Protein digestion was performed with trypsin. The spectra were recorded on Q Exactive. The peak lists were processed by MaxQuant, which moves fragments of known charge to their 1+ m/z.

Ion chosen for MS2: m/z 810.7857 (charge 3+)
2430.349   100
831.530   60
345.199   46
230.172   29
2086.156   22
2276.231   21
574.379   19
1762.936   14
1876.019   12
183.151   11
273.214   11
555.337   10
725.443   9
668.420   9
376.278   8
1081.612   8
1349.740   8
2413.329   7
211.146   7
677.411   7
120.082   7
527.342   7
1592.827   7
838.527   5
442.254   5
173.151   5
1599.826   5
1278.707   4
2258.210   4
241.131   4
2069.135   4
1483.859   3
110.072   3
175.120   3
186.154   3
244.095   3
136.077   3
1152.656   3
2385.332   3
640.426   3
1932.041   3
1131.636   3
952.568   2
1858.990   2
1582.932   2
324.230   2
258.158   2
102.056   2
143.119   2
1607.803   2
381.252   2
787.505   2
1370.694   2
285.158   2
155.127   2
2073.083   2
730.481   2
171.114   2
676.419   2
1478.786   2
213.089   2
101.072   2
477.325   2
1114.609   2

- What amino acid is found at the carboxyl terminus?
  The residue is lysine (K).

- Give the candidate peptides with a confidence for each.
  (+229.16)-DPILGLNEAFNADTRPTK(+229.16), 99%

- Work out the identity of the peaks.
  376.28,y1
477.33,y2
574.38,y3
730.48,y4
831.53,y5
1131.64,y8
1278.71,y9
1349.74,y10
1478.79,y11
1592.83,y12
1762.94,y14
1876.02,y15
2086.16,y17
345.20,b1
442.25,b2
555.34,b3
668.42,b4
725.44,b5
838.53,b6
952.57,b7
1081.61,b8
1152.66,b9
1599.83,b13
1114.61,y8-NH3
1858.99,y15-NH3
2069.14,y17-NH3
527.34,a3
640.43,a4
2430.35,precursor
143.12,int. LG-CO
171.11,int. LG
183.15,int. PI-CO
211.15,int. PI
244.10,int. NE
258.16,int. TR
285.16,int. GLN
324.23,int. PIL
381.25,int. PILG
102.06,immonium E
120.08,immonium F
230.17,tag ion